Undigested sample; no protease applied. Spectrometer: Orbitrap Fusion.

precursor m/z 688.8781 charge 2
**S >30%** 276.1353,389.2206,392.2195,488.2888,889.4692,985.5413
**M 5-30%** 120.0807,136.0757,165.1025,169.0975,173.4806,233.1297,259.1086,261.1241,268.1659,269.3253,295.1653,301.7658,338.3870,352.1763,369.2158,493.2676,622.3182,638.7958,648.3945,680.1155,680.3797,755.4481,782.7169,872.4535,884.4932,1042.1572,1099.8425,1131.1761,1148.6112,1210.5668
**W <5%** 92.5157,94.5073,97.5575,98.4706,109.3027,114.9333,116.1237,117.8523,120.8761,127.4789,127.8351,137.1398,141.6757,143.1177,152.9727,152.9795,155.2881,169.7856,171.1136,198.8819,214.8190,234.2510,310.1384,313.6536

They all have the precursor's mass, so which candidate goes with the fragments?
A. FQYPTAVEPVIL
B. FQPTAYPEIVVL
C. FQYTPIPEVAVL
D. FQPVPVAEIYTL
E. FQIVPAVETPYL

Candidate E: FQIVPAVETPYL. Matched b and y fragment ions: 1 for A, 1 for B, 1 for C, 1 for D and 10 for E.

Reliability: 99%
Explained peaks: 120.0807 = imm F; 136.0757 = imm Y; 143.1177 = int. AV-28; 169.0975 = int. PA; 171.1136 = int. AV; 233.1297 = int. PY-28; 259.1086 = b2-17; 261.1241 = int. PY; 268.1659 = int. VPA; 276.1353 = b2; 295.1653 = y2; 389.2206 = b3; 392.2195 = y3; 488.2888 = b4; 493.2676 = y4; 755.4481 = b7; 884.4932 = b8; 889.4692 = y8; 985.5413 = b9